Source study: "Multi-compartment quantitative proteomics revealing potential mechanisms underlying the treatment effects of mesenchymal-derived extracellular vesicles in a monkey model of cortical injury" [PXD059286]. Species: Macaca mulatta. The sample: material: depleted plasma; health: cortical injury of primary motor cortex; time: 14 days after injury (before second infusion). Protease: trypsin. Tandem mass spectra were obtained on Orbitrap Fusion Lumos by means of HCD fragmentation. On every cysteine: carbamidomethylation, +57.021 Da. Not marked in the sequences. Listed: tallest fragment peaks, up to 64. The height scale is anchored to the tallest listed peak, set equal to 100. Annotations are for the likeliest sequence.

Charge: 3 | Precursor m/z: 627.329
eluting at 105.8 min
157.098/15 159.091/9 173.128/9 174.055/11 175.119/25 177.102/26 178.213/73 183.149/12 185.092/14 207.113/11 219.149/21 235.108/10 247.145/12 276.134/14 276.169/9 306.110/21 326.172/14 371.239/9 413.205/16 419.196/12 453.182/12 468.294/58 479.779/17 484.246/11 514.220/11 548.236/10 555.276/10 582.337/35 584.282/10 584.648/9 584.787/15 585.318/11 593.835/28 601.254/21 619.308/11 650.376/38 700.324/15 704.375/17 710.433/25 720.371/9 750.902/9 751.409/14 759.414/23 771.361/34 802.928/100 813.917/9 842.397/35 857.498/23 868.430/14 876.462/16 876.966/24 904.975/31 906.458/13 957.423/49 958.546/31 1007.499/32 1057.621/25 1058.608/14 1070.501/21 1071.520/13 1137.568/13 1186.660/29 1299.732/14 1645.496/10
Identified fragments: W immonium at 159.091, y1 at 175.119, int FS-CO at 207.113, int FS at 235.108, b3 at 276.134, int FK at 276.169, int SW[Dioxidation] at 306.110, y3 at 371.239, int SW[Dioxidation]I at 419.196, y4 at 468.294, y8(2+) at 479.779, int SW[Dioxidation]IE at 548.236, y5 at 582.337, y14(3+) at 584.648, y10-NH3(2+) at 585.318, y10(2+) at 593.835, y11(2+) at 650.376, y6 at 710.433, y12-NH3(2+) at 750.902, y12-NH3(2+) 13C at 751.409, y12(2+) at 759.414, y13(2+) at 802.928, y7 at 857.498, y14(2+) at 876.462, y14(2+) 13C at 876.966, y15(2+) at 904.975, y8 at 958.546, y9 at 1057.621, y10 at 1186.660, y11 at 1299.732
Best hit: AGFSW[Dioxidation]IEVTFKNPPVR, fairly confident, 90%
Modified residues: dioxidation on W5
Molecular formula: C88H130N22O24
Calculated mass: 1878.9628 Da
Intensity explained: 53%
Cleavages seen: 14 of 15
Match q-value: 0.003
Measured neutral mass: 1878.965 Da
Order taken from the database: P14-V15